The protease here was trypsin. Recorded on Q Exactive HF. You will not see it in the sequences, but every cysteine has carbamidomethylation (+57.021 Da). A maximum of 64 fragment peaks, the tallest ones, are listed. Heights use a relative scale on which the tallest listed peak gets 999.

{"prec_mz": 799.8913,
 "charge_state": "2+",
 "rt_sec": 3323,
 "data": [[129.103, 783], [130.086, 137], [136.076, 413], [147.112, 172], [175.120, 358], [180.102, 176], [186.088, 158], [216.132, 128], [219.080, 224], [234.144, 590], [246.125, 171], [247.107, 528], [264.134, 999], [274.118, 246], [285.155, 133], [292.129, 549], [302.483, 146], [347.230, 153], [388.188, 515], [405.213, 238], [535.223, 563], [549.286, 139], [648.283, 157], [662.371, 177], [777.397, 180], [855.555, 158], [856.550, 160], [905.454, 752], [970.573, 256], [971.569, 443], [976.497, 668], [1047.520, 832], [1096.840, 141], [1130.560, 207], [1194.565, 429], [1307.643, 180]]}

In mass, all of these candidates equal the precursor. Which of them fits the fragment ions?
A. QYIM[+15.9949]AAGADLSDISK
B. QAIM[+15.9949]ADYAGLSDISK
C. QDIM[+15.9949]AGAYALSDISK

A

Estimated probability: 99%
Annotated peaks:
a2 264.134
y11 1047.520
y1-H2O 129.103
y9 905.454
y10 976.497
y2 234.144
b4-NH3 535.223
b2 292.129
b3-NH3 388.188
y12 1194.565
immonium Y 136.076
b2-H2O 274.118
b3 405.213
internal M[+15.9949]A 219.080
y12-CH4SO 1130.560
y13 1307.643
y7 777.397
y6 662.371
y1 147.112
y3 347.230
y5 549.286
y1-NH3 130.086
y2-H2O 216.132